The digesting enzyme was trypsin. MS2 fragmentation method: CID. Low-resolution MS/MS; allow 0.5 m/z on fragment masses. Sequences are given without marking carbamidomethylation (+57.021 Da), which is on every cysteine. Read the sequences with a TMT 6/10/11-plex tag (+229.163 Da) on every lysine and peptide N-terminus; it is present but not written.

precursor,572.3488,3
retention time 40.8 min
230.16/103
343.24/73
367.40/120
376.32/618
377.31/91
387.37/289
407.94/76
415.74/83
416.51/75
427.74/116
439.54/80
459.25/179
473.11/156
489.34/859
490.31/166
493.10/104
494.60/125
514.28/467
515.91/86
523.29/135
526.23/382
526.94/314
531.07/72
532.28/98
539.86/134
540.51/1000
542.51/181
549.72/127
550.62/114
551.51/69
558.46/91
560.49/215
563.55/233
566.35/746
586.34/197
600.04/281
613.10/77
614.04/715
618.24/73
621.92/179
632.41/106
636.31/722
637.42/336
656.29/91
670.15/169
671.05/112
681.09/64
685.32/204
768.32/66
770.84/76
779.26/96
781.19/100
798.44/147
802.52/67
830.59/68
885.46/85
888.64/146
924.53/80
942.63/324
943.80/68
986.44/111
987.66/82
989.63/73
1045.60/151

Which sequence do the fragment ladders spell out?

Converting the precursor at m/z 572.3488 (3+) to neutral mass gives 1714.025 Da.

Stepping through the y ions from the C-terminus, beginning from water plus a proton (19.018):
y1 376.32: +357.30 = K(+229.16)
y2 489.34: +113.02 = L/I
y3 636.31: +146.97 = F
y5 830.59: +194.28 = a gap (could be G + H, or P + P, in either order)
The gap from the last y ion to the whole peptide (MH+) is 884.44, which corresponds to a gap that this step does not resolve

b ions: N-terminus first, starting mass one proton (1.007):
b2 473.11: +472.10 = a gap (could be D + Q, or E + N, or G + W, or R + S, after taking off the terminal +229.16, in either order)
b3 586.34: +113.23 = L/I
b4 685.32: +98.98 = V
b5 798.44: +113.12 = L/I
b6 885.46: +87.02 = S
b7 942.63: +57.17 = G

Across the two ladders, b 942.63 to the complement of y 636.31: 137.10 = H

Putting the steps together: <472.10>LVLSGHFLK. This is not a full sequence. Mass does not tell L from I, so L stands for either.

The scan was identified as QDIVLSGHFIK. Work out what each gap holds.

Gap 472.10 -> [TMT6plex]-QD (472.248)
The peptide's calculated mass is 1714.018 Da.

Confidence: near certain, 99%
Peak identities: 343.24 is b4++, 376.32 is y1+, 377.31 is y1+ isotope, 387.37 is y4++, 415.74 is y5++, 459.25 is y6++, 473.11 is b2+, 489.34 is y2+, 490.31 is y2+ isotope, 515.91 is y7++, 540.51 is b8++, 558.46 is a3+, 566.35 is precursor-H2O+++, 586.34 is b3+, 614.04 is b9++, 618.24 is y3-H2O+, 621.92 is y9++, 636.31 is y3+, 637.42 is y3+ isotope, 685.32 is b4+, 798.44 is b5+, 830.59 is y5+, 885.46 is b6+, 924.53 is b7-H2O+, 942.63 is b7+, 943.80 is b7+ isotope